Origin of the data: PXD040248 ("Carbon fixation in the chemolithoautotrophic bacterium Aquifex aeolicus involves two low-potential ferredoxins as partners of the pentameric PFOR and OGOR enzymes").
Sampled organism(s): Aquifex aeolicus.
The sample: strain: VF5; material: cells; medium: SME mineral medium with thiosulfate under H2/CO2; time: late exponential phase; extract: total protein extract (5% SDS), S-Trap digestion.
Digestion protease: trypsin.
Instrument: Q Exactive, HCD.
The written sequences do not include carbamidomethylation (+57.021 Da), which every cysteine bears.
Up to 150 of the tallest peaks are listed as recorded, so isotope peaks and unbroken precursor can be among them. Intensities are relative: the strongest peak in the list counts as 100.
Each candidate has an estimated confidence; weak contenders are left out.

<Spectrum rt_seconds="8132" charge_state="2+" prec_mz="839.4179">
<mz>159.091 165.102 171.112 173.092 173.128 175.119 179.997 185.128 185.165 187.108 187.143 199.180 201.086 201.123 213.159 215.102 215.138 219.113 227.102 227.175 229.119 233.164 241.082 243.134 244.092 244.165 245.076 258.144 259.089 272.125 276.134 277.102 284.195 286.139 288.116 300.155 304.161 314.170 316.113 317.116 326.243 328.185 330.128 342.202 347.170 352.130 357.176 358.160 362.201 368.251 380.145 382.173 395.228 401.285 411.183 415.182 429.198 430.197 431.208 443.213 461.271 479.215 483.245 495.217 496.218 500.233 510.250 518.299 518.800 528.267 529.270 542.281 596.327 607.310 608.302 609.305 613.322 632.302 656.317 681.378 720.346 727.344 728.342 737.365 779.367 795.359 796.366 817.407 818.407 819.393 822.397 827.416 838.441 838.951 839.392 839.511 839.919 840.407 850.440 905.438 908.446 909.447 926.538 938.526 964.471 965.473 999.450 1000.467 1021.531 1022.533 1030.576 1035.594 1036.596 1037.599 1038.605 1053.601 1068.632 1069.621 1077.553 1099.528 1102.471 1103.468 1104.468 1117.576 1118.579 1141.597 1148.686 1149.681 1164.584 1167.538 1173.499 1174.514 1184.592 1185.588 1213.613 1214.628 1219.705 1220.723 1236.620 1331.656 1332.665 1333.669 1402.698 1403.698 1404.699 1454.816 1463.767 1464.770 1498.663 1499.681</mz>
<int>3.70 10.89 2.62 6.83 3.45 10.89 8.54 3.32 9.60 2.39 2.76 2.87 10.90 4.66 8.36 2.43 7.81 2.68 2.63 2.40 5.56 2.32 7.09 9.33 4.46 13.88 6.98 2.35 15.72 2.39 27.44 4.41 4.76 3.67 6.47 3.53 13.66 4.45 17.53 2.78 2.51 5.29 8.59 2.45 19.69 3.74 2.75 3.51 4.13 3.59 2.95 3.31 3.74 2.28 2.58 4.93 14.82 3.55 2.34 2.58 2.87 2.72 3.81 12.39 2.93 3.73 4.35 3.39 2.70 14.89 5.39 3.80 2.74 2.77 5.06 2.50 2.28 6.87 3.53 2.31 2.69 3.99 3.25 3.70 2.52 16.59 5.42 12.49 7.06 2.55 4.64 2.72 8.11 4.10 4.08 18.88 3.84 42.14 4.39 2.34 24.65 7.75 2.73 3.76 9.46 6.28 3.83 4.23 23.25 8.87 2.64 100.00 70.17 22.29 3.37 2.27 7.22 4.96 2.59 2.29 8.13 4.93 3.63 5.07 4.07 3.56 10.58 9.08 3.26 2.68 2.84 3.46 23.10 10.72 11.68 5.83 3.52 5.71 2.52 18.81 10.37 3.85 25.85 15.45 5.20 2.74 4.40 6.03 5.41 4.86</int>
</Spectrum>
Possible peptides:
  FQAFYILYNVDER	0.99
Bond coverage: 9 of 12 | Precursor neutral mass: 1676.821 Da
Assigned peaks: 175.119 (y1), 276.134 (b2), 304.161 (y2), 347.170 (b3), 382.173 (AFY internal), 632.302 (y5), 795.359 (y6), 796.366 (y6 iso1), 908.446 (y7), 909.447 (y7 iso1), 1021.531 (y8), 1022.533 (y8 iso1), 1184.592 (y9), 1185.588 (y9 iso1), 1331.656 (y10), 1332.665 (y10 iso1), 1333.669 (y10 iso2), 1402.698 (y11), 1403.698 (y11 iso1), 1404.699 (y11 iso2)
Probably mixed in: AEELGLDVGDVSTLEE, charge 2, m/z 838.40; its peaks: 201.086 (b2), 277.102 (y2), 330.128 (b3), 443.213 (b4), 500.233 (b5), 613.322 (b6), 728.342 (b7), 827.416 (b8)